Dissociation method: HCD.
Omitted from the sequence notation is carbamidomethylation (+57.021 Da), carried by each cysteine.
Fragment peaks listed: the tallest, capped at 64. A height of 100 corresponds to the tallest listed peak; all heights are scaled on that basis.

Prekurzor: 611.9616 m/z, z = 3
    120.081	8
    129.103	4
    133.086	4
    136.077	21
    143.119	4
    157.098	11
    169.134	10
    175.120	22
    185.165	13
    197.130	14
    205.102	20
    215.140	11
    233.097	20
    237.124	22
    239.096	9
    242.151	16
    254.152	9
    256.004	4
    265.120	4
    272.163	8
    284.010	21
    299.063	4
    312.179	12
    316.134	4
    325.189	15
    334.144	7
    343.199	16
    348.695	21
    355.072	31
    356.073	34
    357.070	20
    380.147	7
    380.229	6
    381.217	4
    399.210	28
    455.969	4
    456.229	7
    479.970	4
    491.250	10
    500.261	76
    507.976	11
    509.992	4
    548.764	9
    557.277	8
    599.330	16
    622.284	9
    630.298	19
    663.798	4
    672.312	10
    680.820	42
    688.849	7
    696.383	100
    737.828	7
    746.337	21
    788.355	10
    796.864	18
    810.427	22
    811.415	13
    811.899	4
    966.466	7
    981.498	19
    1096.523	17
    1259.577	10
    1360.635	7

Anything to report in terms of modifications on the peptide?
The answer is no.

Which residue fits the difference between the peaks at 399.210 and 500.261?
With a residue mass of 101.048, threonine (T) matches the gap of 101.051.

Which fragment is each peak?
136.077 immonium Y; 169.134 int. PV-CO; 175.120 y1; 197.130 int. PV; 205.102 int. TM-CO; 215.140 int. LT; 233.097 int. TM; 237.124 int. TY-CO; 242.151 b3; 254.152 int. GLT-H2O; 265.120 int. TY; 272.163 int. GLT; 312.179 y2; 316.134 int. TMT-H2O; 325.189 b4-H2O; 334.144 int. TMT; 343.199 b4; 348.695 y6^2; 380.147 int. TYD; 399.210 y3; 456.229 b5-H2O; 491.250 y9^2; 500.261 y4; 548.764 y10^2; 557.277 b6-H2O; 599.330 y5; 630.298 y11^2; 672.312 y12-NH3^2; 680.820 y12^2; 696.383 y6; 737.828 y13-NH3^2; 746.337 y13^2; 788.355 y14-NH3^2; 796.864 y14^2; 810.427 y7; 981.498 y9; 1096.523 y10; 1259.577 y11; 1360.635 y12

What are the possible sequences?
AGLTMTYDGNNPVTSHR, probability 0.99

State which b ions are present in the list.
b3 and b4.

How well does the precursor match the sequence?
The calculated m/z comes out at 611.9565, for an error of +8.4 ppm.

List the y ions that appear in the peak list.
y1, y2, y3, y4, y5, y6, y7, y9, y10, y11, y12, y13 and y14.